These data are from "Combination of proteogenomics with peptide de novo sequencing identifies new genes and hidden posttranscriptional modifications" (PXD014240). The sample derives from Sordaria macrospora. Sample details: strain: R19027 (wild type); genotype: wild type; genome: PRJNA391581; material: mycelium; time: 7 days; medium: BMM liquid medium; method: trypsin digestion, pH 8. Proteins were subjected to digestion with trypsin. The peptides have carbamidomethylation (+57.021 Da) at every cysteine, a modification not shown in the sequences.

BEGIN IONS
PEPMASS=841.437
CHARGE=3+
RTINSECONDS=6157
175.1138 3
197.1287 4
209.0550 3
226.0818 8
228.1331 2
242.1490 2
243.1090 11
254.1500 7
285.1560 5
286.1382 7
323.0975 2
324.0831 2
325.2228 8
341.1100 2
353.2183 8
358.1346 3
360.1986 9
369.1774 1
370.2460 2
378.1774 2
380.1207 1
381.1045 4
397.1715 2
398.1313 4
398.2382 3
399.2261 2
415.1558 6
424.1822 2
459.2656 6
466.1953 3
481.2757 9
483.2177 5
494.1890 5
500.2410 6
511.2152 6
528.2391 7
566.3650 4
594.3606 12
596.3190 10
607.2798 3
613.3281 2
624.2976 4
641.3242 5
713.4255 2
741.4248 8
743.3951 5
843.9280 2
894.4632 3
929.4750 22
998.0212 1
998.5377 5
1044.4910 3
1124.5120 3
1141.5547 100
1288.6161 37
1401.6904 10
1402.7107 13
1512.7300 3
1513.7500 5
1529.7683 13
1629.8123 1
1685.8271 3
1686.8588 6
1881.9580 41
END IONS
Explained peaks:
197.1287	int PV
226.0818	b2-NH3
228.1331	int VQ
242.1490	int QL
243.1090	b2
254.1500	int PVG
285.1560	int GVQ
286.1382	int DGL
341.1100	b3-NH3
353.2183	int PVGV
358.1346	b3
360.1986	y3
398.1313	b4-NH3
398.2382	int GVQL
415.1558	b4
459.2656	y4
481.2757	int PVGVQ
500.2410	a5
511.2152	b5-NH3
528.2391	b5
594.3606	int PVGVQL
596.3190	y5
613.3281	a6
624.2976	b6-NH3
641.3242	b6
743.3951	y6
894.4632	b9
929.4750	y7
998.0212	y17++
1044.4910	y8
1124.5120	y9-NH3
1141.5547	y9
1288.6161	y10
1401.6904	y11
1512.7300	y12-NH3
1529.7683	y12
1685.8271	y14
1881.9580	y16
Leading candidate: NQDGLLPVGVQLFPDWFHVGQR - almost certain
Calculated monoisotopic mass: 2521.2866 Da
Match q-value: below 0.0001
Taxon: Sordaria macrospora